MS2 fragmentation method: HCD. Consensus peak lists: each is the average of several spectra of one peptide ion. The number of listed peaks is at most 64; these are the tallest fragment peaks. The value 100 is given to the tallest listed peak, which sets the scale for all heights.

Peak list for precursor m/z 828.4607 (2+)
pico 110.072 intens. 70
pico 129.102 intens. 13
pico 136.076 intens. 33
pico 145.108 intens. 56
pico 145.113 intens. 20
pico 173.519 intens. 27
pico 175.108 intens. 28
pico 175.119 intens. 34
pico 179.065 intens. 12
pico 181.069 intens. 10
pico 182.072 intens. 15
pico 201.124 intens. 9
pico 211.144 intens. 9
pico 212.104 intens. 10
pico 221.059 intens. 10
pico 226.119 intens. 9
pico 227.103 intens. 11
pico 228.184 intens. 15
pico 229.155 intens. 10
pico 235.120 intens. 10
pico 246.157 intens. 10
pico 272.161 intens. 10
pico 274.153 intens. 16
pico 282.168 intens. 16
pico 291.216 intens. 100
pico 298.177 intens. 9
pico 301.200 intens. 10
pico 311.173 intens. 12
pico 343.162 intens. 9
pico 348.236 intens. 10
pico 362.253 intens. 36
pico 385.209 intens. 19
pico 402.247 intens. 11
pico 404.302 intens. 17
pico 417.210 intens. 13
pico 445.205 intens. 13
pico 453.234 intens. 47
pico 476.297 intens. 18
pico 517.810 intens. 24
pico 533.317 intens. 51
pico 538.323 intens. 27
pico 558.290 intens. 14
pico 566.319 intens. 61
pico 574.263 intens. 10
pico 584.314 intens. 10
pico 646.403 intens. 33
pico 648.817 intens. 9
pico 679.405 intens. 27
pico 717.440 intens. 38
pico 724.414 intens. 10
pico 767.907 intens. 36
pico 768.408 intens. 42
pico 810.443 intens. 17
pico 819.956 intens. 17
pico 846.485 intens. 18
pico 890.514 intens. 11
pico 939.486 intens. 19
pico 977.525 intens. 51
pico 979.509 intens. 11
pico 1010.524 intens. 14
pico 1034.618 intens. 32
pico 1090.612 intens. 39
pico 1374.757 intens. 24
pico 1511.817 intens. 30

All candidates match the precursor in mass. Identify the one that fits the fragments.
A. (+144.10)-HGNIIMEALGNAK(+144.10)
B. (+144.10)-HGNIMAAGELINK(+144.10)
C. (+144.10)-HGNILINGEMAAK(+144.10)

Option A: (+144.10)-HGNIIMEALGNAK(+144.10).

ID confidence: 0.99
Matched peaks: 291.22 y1, 110.07 Imm-H, 566.32 b4, 145.11 intact tag, 977.53 y8, 533.32 y4, 453.23 b3, 1090.61 y9, 717.44 y6, 362.25 y2, 646.40 y5, 679.41 b5, 538.32 a4, 1374.76 y12, 939.49 b7, 846.49 y7, 476.30 y3, 810.44 b6, 819.96 parent-NH3^2, 282.17 b1, 1010.52 b8